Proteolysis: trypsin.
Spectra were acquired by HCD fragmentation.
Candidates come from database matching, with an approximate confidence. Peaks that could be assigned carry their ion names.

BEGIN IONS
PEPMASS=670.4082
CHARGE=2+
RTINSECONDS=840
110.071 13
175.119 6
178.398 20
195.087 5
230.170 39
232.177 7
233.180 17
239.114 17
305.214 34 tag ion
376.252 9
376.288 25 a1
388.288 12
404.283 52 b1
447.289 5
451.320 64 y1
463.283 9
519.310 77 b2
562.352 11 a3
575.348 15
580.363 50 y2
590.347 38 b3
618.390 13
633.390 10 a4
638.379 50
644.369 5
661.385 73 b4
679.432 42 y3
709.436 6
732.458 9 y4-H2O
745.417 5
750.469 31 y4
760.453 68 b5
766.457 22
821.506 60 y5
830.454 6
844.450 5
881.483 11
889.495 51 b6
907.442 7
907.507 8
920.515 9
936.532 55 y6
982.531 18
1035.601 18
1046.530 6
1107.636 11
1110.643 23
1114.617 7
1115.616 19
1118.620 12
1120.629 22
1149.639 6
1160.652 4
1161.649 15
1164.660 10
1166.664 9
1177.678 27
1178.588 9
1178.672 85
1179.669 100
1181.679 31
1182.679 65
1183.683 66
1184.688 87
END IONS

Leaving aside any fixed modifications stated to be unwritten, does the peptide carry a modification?
Yes. What should be reported: a TMTpro tag on the N-terminus and a TMTpro tag on K7.

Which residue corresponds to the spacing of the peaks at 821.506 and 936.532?
The residue mass of aspartate (D) is 115.027, which matches the gap of 115.026.

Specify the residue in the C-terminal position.
Residue: lysine (K).

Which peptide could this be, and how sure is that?
- (+304.21)-VDAAVEK(+304.21) [high]

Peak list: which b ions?
b1, b2, b3, b4, b5 and b6.